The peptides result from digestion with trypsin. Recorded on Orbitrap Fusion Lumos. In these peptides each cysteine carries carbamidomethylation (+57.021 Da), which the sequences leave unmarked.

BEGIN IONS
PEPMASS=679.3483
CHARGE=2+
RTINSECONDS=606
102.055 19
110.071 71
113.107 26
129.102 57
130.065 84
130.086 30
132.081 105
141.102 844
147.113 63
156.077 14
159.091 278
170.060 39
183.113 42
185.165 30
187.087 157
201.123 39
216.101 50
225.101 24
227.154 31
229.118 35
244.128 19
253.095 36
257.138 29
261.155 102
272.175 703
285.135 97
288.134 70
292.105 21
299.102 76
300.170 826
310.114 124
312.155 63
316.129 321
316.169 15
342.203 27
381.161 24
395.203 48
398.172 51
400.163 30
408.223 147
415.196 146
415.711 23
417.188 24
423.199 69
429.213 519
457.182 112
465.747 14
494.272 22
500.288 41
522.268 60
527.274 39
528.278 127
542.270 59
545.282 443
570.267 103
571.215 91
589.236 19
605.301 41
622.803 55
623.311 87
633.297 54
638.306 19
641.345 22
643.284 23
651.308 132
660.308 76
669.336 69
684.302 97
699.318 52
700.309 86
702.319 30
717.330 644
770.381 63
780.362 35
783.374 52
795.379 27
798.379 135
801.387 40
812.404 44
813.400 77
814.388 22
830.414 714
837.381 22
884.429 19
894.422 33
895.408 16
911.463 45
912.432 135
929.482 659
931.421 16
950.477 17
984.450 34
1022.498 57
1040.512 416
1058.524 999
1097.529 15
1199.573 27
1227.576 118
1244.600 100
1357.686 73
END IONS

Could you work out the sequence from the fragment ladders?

The precursor m/z of 679.3483 at charge 2+ translates to a neutral mass of 1356.682 Da.

y ions in order from the C-terminus, measured from water plus a proton (19.018):
y1 147.113: +128.095 = K
y2 261.155: +114.042 = N
y3 408.223: +147.068 = F
y4 545.282: +137.059 = H
y5 660.308: +115.026 = D
y6 717.330: +57.022 = G
y7 830.414: +113.084 = L/I
y8 929.482: +99.068 = V
y9 1058.524: +129.042 = E
y10 1244.600: +186.076 = W
Beyond the last y ion, up to the whole peptide (MH+): 113.09 = L/I

b-ion ladder, read starting at the N-terminus, from a single proton (1.007):
b2 300.170: +299.163 = tentatively L/I + W, order unknown
b3 429.213: +129.043 = E
b4 528.278: +99.065 = V
b(n) 950.477: +422.199 = an unread stretch
b(n) 1097.529: +147.052 = F
(MH+ - H2O) less the final b ion: 242.15 = tentatively K + N, order unknown

The peptide that matches is IWEVIGDHFNK, with a calculated mass of 1356.683 Da. The masses do not tell L from I, so that choice is not read from the ladders.

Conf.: 99%
Peak assignments: {"102.06": "imm E", "110.07": "imm H", "129.10": "y1-H2O", "130.09": "y1-NH3", "147.11": "y1", "159.09": "imm W", "201.12": "int. EV-CO", "229.12": "int. EV", "244.13": "y2-NH3", "253.10": "int. DH", "257.14": "int. HF-CO", "261.16": "y2", "272.18": "a2", "285.14": "int. HF", "288.13": "int. WE-CO", "300.17": "b2", "310.11": "int. GDH", "316.13": "int. WE", "342.20": "int. EVI", "400.16": "int. DHF", "408.22": "y3", "415.20": "int. WEV", "415.71": "y7++", "423.20": "int. IGDH", "429.21": "b3", "457.18": "int. GDHF", "500.29": "a4", "527.27": "y4-H2O", "528.28": "b4", "545.28": "y4", "622.80": "y10++", "643.28": "y5-NH3", "660.31": "y5", "699.32": "y6-H2O", "700.31": "y6-NH3", "717.33": "y6", "812.40": "y7-H2O", "830.41": "y7", "911.46": "y8-H2O", "929.48": "y8", "950.48": "b8", "1040.51": "y9-H2O", "1058.52": "y9", "1097.53": "b9", "1227.58": "y10-NH3", "1244.60": "y10", "1357.69": "prec"}